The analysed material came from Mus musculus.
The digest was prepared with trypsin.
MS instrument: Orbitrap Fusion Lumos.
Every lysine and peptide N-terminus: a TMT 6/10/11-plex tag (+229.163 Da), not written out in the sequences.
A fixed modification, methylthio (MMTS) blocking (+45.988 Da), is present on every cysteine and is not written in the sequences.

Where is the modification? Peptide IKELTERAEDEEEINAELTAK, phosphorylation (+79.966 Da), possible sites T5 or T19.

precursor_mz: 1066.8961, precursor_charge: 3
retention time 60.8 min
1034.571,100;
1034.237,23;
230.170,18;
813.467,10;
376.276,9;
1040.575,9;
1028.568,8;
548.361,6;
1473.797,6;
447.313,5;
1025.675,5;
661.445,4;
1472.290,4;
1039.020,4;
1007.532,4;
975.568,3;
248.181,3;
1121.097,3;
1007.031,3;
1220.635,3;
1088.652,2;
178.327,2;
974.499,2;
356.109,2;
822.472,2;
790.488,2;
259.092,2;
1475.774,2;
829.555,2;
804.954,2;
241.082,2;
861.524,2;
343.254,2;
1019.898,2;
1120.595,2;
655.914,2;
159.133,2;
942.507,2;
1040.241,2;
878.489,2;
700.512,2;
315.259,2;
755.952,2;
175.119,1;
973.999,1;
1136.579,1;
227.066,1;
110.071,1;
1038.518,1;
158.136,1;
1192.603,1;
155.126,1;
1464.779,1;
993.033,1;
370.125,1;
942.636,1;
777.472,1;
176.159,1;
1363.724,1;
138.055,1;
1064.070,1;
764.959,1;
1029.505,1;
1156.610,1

The site of modification is T5; the peptide is IKELT(+79.97)ERAEDEEEINAELTAK. ion(s): y3 at 548.361, y4 at 661.445 and y7 at 975.568 | fits: T5 | does not fit: T19.

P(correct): 99%
Peak annotations: parent-H3PO4 3+ = 1034.237, cleaved tag = 230.170, b10-H3PO4 2+ = 813.467, y1 = 376.276, y3 = 548.361, y2 = 447.313, b5-H3PO4 = 1025.675, y4 = 661.445, b13-H3PO4 2+ M+1 = 1007.532, y7 = 975.568, b15-H3PO4 2+ M+1 = 1121.097, b13-H3PO4 2+ = 1007.031, b17-H3PO4 2+ = 1220.635, y8 = 1088.652, y15 2+ M+1 = 974.499, y5 = 790.488, y11 = 1475.774, b3 = 829.555, y6 = 861.524, b1 = 343.254, b15-H3PO4 2+ = 1120.595, b7-H3PO4 2+ = 655.914, b12-H3PO4 2+ = 942.507, b2 = 700.512, a1 = 315.259, b9-H3PO4 2+ = 755.952, y15 2+ = 973.999, y18-H3PO4 2+ = 1136.579, y16 2+ = 1038.518, b4 = 942.636, y16-H2O 2+ = 1029.505